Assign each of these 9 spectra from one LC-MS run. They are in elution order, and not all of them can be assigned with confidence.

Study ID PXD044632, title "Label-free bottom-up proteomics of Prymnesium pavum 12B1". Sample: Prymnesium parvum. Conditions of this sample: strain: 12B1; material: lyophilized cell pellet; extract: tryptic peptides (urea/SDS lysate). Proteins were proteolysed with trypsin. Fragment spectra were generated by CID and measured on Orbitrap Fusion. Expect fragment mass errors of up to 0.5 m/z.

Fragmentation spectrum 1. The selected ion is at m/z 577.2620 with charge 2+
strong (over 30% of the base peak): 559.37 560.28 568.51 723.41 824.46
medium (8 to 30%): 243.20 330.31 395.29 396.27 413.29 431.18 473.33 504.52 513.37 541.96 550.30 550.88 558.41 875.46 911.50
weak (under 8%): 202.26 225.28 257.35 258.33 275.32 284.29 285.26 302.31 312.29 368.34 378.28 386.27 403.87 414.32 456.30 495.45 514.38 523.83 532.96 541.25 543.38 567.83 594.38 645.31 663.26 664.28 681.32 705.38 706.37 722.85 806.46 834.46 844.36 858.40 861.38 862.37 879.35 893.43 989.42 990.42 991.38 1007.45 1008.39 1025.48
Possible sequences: unidentified

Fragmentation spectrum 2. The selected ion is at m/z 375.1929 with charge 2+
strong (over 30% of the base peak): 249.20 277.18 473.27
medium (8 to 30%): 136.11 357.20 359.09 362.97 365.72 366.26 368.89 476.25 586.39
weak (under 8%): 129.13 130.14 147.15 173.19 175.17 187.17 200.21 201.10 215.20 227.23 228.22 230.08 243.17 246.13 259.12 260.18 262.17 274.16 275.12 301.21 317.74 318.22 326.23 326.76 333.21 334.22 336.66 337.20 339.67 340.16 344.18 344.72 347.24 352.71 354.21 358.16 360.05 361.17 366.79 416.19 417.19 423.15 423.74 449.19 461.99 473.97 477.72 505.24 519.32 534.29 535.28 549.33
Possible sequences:
* YLGDGPK (70%)
Labelled peaks: y5+ at 473.27, a2+ at 249.20, b2+ at 277.18, p-H2O++ at 366.26, y6+ at 586.39, y3+ at 301.21, b4+ at 449.19, b2-H2O+ at 259.12, y1+ at 147.15, y4+ at 416.19

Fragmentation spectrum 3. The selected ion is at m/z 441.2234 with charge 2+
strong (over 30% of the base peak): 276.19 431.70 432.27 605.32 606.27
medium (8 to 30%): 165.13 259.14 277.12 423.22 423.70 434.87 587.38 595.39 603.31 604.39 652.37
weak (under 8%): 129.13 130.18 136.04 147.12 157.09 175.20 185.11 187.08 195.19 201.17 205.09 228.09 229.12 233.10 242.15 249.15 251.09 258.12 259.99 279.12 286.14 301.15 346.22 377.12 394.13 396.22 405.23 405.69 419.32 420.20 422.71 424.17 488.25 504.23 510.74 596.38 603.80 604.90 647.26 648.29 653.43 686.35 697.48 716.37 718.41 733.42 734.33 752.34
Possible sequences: no confident match

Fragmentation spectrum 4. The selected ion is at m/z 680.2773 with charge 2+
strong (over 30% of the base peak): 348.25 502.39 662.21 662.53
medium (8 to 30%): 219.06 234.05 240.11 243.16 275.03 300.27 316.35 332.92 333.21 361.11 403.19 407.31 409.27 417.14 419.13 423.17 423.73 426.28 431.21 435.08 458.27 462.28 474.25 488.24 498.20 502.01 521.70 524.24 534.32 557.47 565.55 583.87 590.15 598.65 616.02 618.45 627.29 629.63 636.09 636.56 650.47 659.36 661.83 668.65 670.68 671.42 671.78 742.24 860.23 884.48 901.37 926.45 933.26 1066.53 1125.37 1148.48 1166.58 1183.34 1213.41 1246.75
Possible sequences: unknown

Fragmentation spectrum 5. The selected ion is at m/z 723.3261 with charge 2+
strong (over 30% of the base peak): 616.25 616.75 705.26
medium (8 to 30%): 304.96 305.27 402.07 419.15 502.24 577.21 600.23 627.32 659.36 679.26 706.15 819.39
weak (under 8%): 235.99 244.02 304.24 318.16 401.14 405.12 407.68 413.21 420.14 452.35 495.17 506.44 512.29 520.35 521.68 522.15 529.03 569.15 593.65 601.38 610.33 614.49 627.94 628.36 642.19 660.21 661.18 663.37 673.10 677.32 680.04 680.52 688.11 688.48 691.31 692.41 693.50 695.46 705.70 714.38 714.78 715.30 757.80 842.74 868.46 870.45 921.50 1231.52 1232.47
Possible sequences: none found

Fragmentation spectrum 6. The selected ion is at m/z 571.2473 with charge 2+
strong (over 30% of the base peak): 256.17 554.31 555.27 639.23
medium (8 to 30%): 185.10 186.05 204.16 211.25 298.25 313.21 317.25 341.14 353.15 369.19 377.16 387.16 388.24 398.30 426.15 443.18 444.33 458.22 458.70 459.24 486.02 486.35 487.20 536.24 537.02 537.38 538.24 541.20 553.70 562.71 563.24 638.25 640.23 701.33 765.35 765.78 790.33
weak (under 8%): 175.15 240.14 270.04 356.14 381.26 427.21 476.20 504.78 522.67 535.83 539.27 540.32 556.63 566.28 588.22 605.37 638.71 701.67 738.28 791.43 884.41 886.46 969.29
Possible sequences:
* EQFVTC(cam)SDR (95%)
Formula: C46H72N14O18S
Precursor mass error: -6.1 ppm
Labelled peaks: b3-NH3+ at 388.24, y5+ at 638.25, b6+ at 765.35, b4-NH3+ at 487.20, y6++ at 369.19, b3-H2O+ at 387.16, y3+ or a3+ at 377.16, b4-H2O+ at 486.35, y4+ at 537.38, a4+ at 476.20, b2-H2O+ at 240.14, b5-NH3+ at 588.22, b5+ at 605.37, y7+ at 884.41, y1+ at 175.15

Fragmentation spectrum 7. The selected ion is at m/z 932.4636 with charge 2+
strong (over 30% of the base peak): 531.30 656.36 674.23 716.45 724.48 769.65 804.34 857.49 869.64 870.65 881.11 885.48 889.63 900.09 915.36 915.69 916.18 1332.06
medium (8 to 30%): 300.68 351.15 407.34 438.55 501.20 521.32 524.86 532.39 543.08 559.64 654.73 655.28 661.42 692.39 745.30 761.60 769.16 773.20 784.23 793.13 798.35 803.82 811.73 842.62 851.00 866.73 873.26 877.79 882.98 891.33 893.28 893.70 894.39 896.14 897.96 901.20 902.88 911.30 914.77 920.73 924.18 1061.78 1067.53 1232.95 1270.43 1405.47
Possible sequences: unassigned

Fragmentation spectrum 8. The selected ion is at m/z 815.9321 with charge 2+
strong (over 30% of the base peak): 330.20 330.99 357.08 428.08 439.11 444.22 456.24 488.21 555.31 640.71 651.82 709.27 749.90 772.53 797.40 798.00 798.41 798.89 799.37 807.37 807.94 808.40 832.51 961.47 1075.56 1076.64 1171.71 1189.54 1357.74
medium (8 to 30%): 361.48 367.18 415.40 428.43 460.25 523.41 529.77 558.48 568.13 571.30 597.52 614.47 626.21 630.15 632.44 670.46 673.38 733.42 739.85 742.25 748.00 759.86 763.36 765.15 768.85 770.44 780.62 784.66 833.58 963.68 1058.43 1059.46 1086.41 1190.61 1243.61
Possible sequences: not identified

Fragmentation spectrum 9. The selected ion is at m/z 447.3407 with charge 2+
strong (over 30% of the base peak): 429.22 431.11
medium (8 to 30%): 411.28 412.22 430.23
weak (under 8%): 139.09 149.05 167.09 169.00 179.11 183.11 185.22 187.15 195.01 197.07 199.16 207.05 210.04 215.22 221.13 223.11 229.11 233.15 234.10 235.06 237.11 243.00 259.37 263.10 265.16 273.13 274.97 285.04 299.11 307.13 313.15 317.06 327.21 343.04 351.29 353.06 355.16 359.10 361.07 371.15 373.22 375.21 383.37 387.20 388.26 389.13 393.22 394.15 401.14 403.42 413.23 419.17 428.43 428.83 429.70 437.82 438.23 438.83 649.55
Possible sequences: not identified